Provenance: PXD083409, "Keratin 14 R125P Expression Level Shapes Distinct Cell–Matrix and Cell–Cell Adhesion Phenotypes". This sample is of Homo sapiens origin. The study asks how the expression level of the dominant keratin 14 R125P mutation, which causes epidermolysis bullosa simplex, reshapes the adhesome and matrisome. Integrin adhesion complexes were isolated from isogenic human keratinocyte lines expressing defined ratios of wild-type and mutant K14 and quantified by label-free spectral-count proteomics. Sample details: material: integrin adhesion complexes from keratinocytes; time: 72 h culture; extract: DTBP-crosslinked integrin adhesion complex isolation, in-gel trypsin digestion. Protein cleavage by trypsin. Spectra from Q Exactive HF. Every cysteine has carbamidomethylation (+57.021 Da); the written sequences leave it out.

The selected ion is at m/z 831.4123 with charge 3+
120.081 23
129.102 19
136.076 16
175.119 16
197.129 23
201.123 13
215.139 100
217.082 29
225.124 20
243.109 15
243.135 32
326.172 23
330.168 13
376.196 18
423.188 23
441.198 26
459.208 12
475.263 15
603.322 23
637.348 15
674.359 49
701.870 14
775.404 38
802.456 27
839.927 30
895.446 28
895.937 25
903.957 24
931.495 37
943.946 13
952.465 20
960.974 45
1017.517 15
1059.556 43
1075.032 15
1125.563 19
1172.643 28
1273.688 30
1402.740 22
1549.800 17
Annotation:
175.119	y1 +R
376.196	y3 +NS
475.263	y4 +V
603.322	y5 +Q
674.359	y6 +A
802.456	y7 +K
931.495	y8 +E
1059.556	y9 +Q
1172.643	y10 +L
1273.688	y11 +T
637.348	y11++
1402.740	y12 +E
701.870	y12++
1549.800	y13 +F
775.404	y13++
839.927	y14++ +E
903.957	y15++ +Q
960.974	y16++ +N
1017.517	y17++ +L
1075.032	y18++ +D
1125.563	y19++ +T
243.135	b2 +EL
459.208	b4 +TD
895.446	y15-NH3++
952.465	y16-NH3++
225.124	b2-H2O
326.172	b3-H2O
441.198	b4-H2O
215.139	a2
217.082	internal TD
243.109	internal NQ
330.168	internal LTD
120.081	imm F
Shortlist:
1. ELTDLNQEFETLQEKAQVNSR (0.99)
PTMs: none; Monoisotopic mass: 2491.2191 Da; Precursor error: -1.6 ppm; Backbone bonds with an ion: 18 of 20; From protein: Laminin subunit alpha-3 (LAMA3, Q16787); Location: 1894-1914; Organism: Homo sapiens; Observed mass: 2491.215 Da; Order taken from the database: E1-L2, N19-S20